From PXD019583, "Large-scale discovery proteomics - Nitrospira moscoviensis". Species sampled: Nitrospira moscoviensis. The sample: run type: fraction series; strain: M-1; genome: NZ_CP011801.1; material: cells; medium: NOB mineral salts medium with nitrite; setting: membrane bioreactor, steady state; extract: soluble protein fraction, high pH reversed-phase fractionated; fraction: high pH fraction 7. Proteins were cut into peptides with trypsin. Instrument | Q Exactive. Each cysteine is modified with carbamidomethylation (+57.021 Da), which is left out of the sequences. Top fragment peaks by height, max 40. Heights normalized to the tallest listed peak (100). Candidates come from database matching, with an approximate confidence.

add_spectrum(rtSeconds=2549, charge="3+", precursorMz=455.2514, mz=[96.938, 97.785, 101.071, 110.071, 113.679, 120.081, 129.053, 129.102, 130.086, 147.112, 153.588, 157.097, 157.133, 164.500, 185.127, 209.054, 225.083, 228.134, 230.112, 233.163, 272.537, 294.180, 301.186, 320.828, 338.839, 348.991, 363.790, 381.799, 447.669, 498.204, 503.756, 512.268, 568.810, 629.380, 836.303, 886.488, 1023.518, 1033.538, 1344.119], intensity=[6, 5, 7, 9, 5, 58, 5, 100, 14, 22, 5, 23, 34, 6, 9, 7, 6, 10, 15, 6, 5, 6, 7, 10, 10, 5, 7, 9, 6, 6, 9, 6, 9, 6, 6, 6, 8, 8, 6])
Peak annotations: imm(Q) = 101.07 | imm(F) = 120.08 | a2 = 129.10 | y1-17 = 130.09 | y1 = 147.11 | b2 = 157.10 | int. AI-28 = 157.13 | int. AI = 185.13 | b3 = 228.13 | y2 = 294.18 | y9-17^2+ = 503.76 | y9^2+ = 512.27 | y10^2+ = 568.81 | y9 = 1023.52
Peptide candidates: {"GVAIQGRPSGFFK": 0.90}
PTMs: none; Formula: C63H98N18O16; Theoretical neutral mass: 1362.7408 Da; Error: -6.2 ppm; Intensity explained: 65%; Bond coverage: 5 of 12; Protein match: Glycosyltransferase 2-like domain-containing protein (NITMOv2_3499, A0A0K2GG19)